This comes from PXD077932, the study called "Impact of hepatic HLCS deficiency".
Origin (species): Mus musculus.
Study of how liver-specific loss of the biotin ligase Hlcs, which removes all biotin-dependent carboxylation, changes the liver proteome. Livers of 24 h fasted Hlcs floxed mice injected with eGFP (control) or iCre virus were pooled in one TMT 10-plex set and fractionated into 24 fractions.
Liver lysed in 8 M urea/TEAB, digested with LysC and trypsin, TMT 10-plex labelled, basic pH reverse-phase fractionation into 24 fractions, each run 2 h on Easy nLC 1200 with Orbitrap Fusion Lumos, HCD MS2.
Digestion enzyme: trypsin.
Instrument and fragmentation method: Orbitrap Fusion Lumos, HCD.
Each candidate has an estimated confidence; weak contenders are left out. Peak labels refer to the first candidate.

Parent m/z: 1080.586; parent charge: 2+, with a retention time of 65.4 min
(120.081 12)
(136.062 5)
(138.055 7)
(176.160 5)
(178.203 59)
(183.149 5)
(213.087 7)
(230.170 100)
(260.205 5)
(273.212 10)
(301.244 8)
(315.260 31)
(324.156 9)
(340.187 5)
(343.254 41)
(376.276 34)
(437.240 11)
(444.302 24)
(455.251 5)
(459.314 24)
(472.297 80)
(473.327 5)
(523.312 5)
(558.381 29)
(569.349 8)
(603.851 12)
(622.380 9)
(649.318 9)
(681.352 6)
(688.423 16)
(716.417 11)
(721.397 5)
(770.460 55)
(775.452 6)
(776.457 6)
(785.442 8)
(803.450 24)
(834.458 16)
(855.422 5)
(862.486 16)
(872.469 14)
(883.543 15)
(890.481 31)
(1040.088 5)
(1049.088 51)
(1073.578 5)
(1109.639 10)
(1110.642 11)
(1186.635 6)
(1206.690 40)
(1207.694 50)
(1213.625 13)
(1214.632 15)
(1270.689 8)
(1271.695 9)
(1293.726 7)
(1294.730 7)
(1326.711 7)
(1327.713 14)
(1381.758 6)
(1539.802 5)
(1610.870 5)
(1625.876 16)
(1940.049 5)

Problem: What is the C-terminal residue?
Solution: K = lysine.

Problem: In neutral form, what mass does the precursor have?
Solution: The m/z less the proton mass (1.00728), all multiplied by 2, is 2159.157 Da.

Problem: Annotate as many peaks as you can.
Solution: 376.276 -> y1+; 523.312 -> y2+; 622.380 -> y3+; 834.458 -> y5+; 1270.689 -> y9+; 343.254 -> b1+; 472.297 -> b2+; 569.349 -> b3+; 716.417 -> b4+; 803.450 -> b5+; 890.481 -> b6+; 1213.625 -> b9+; 1326.711 -> b10+; 459.314 -> y2-CH4SO+; 558.381 -> y3-CH4SO+; 770.460 -> y5-CH4SO+; 883.543 -> y6-CH4SO+; 1109.639 -> y8-CH4SO+; 1206.690 -> y9-CH4SO+; 1293.726 -> y10-CH4SO+; 785.442 -> b5-H2O+; 872.469 -> b6-H2O+; 315.260 -> a1+; 444.302 -> a2+; 688.423 -> a4+; 775.452 -> a5+; 862.486 -> a6+; 324.156 -> int(PPE); 340.187 -> int(PEL); 437.240 -> int(PPEL); 649.318 -> int(PPELPD); 120.081 -> immonium F; 230.170 -> tag ion; 776.457 -> a5+ isotope; 1110.642 -> y8-CH4SO+ isotope; 1207.694 -> y9-CH4SO+ isotope; 1214.632 -> b9+ isotope; 1271.695 -> y9+ isotope; 1294.730 -> y10-CH4SO+ isotope

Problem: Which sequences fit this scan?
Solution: (tmt)-IEPFSSPPELPDVM(ox)K(tmt) - firm

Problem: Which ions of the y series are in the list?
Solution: y1, y2, y3, y5 and y9.

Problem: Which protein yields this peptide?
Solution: Elongin-B (Elob, P62869), residues 90 to 104.

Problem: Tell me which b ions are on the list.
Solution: b1, b2, b3, b4, b5, b6, b9 and b10.

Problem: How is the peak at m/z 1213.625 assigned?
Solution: Ion: b9+. m/z: 1213.625. Corresponds to the first 9 residues (IEPFSSPPE), charge 1+.